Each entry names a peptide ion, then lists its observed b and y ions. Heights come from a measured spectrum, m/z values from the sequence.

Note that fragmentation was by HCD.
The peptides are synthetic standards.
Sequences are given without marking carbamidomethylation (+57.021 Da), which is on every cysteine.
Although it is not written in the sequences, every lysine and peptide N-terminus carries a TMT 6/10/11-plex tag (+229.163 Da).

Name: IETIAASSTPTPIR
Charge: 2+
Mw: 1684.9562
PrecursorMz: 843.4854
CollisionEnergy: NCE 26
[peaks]
175.119|490 = y1
343.254|1000 = b1
385.256|170 = y3
472.297|970 = b2
573.345|550 = b3
583.356|290 = y5
684.404|160 = y6
686.429|670 = b4
757.466|610 = b5
771.436|190 = y7
828.503|650 = b6
858.468|440 = y8
915.535|240 = b7
929.505|520 = y9
1000.542|960 = y10
1002.567|140 = b8
1103.615|330 = b9
1113.626|360 = y11
1214.674|750 = y12
1301.715|300 = b11
1343.717|940 = y13
1511.852|180 = b13
$$$$

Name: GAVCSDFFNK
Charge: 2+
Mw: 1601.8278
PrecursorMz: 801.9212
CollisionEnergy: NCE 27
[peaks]
287.192|160 = b1
358.229|390 = b2
376.276|340 = y1
457.297|580 = b3
490.319|300 = y2
617.328|180 = b4
637.387|190 = y3
704.360|90 = b5
784.456|930 = y4
819.387|1000 = b6
899.482|100 = y5
986.514|120 = y6
1146.545|230 = y7
1245.614|180 = y8
1316.651|40 = y9
$$$$

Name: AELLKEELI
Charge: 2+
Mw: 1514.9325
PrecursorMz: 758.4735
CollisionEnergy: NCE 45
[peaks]
132.102|20 = y1
301.207|320 = b1
430.250|1000 = b2
487.310|50 = y6++
507.342|90 = b5++
543.334|690 = b3
571.863|130 = b6++
636.384|80 = b7++
656.418|350 = b4
860.529|110 = y5
973.613|50 = y6
1215.740|20 = y8
$$$$

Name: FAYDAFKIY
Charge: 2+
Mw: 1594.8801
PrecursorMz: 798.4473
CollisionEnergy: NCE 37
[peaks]
377.239|470 = b1
448.276|370 = b2
611.339|200 = b3
651.368|720 = b7++
652.423|270 = y3
707.910|260 = b8++
726.366|1000 = b4
797.403|380 = b5
799.492|210 = y4
870.529|540 = y5
944.472|330 = b6
985.556|190 = y6
1148.619|220 = y7
1219.656|230 = y8
$$$$

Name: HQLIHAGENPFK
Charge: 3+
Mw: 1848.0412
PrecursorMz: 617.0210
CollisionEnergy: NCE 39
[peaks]
248.147|180 = b2++
304.690|240 = b3++
310.702|110 = y3++
361.232|80 = b4++
367.229|210 = b1
376.276|470 = y1
429.761|460 = b5++
465.280|180 = b6++
493.790|180 = b7++
495.288|510 = b2
523.344|280 = y2
558.312|150 = b8++
564.804|60 = y8++
608.372|950 = b3
615.333|140 = b9++
620.397|1000 = y3
663.859|10 = b10++
721.456|980 = b4
734.440|210 = y4
858.515|80 = b5
863.482|50 = y5
920.504|250 = y6
929.552|20 = b6
991.541|180 = y7
1115.616|20 = b8
1128.600|40 = y8
1229.659|20 = b9
$$$$

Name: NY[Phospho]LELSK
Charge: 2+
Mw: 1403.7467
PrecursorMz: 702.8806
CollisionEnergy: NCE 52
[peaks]
344.213|1000 = b1
376.276|200 = y1
463.308|190 = y2
576.392|70 = y3
587.243|320 = b2
700.327|90 = b3
705.434|30 = y4
829.369|70 = b4
$$$$

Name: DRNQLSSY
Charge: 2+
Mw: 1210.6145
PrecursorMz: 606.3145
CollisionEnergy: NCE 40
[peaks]
182.081|974 = y1
269.113|872 = y2
345.197|474 = b1
356.145|103 = y3
372.204|1000 = b4++
428.746|628 = b5++
472.262|808 = b6++
501.298|167 = b2
515.778|564 = b7++
615.341|385 = b3
743.400|192 = b4
856.484|141 = b5
867.432|346 = y7
943.516|90 = b6
1030.548|38 = b7
$$$$

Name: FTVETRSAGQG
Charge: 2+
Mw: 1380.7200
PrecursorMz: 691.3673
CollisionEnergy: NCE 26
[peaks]
204.098|60 = y2
261.119|50 = y3
332.156|20 = y4
377.239|400 = b1
419.188|30 = y5
478.286|170 = b2
482.277|240 = b6++
525.793|100 = b7++
561.311|90 = b8++
577.355|160 = b3
589.822|80 = b9++
653.851|450 = b10++
676.337|1000 = y7
706.397|860 = b4
805.380|130 = y8
807.445|70 = b5
904.448|160 = y9
1005.496|420 = y10
$$$$

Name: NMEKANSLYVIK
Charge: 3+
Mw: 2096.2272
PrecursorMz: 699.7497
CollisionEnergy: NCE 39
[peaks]
344.213|310 = b1
376.276|1000 = y1
475.254|100 = b2
481.281|150 = b4++
489.360|680 = y2
516.799|90 = b5++
573.821|440 = b6++
588.428|350 = y3
604.296|180 = b3
617.337|610 = b7++
673.879|590 = b8++
747.476|50 = y9++
751.492|350 = y4
755.410|600 = b9++
804.945|160 = b10++
861.487|60 = b11++
864.576|80 = y5
877.518|50 = y11++
951.608|70 = y6
961.554|60 = b4
1065.651|60 = y7
1146.634|70 = b6
$$$$

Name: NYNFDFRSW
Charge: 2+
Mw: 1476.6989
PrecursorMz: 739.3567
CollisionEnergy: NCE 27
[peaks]
205.097|30 = y1
292.129|40 = y2
344.213|50 = b1
448.230|10 = y3
507.276|30 = b2
593.796|160 = b7++
595.299|850 = y4
621.319|50 = b3
637.312|80 = b8++
710.326|20 = y5
768.388|40 = b4
883.415|1000 = b5
971.437|20 = y7
1030.483|50 = b6
1134.500|60 = y8
$$$$

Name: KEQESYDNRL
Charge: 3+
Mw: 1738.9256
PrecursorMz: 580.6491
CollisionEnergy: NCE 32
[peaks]
294.218|30 = b1++
358.739|100 = b2++
402.246|650 = y3
422.768|50 = b3++
487.290|100 = b4++
517.273|10 = y4
530.806|60 = b5++
612.337|50 = b6++
669.851|1000 = b7++
726.872|40 = b8++
767.368|20 = y6
896.411|10 = y7
1024.469|10 = y8
$$$$